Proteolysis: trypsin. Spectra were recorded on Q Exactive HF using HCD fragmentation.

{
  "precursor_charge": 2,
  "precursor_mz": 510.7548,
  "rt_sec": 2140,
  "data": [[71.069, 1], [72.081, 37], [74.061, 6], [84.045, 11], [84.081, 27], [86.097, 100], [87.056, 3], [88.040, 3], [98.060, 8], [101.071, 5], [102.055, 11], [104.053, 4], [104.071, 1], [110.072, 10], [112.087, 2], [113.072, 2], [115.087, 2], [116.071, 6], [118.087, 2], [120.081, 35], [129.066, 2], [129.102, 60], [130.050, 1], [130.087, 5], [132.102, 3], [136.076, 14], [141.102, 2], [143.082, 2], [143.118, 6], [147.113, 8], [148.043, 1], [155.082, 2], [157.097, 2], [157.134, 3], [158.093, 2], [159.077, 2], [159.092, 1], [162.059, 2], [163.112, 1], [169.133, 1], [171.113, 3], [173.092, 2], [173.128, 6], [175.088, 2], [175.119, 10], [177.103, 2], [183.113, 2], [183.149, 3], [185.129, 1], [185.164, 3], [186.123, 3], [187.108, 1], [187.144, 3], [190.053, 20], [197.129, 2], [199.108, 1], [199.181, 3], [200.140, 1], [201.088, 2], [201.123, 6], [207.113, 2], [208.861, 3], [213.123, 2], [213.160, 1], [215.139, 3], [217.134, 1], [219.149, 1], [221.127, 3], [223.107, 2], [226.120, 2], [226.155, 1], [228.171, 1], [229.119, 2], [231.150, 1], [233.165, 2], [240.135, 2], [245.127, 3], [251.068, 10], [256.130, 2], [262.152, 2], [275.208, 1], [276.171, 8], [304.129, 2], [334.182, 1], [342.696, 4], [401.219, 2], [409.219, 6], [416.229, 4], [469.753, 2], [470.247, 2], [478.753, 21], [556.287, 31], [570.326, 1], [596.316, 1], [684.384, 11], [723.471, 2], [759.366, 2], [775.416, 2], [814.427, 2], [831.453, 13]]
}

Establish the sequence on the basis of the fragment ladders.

Neutral mass 1019.495 Da (precursor m/z 510.7548, 2+).

From a start of water plus a proton (19.018), the y ions read from the C-terminal end:
y1 175.119: +156.101 = R
y2 262.152: +87.033 = S
y3 409.219: +147.067 = F
y4 556.287: +147.068 = F
y5 684.384: +128.097 = K
y6 831.453: +147.069 = F
The last y ion falls 189.05 short of MH+, which corresponds to M(+15.99) with the terminal +42.01

The match is (+42.01)-M(+15.99)FKFFSR (calculated mass 1019.490 Da).

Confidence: secure
Fragment assignments: {"175.119": "y1", "262.152": "y2", "409.219": "y3", "556.287": "y4", "684.384": "y5", "342.696": "y5++", "831.453": "y6", "416.229": "y6++", "190.053": "b1", "158.093": "y1-NH3", "245.127": "y2-NH3", "334.182": "y5-NH3++", "814.427": "y6-NH3", "401.219": "b3-CH4SO", "162.059": "a1", "478.753": "precursor-CH4SO++", "84.081": "imm(K-NH3)", "104.053": "imm(M)", "112.087": "imm(R-NH3)", "120.081": "imm(F)"}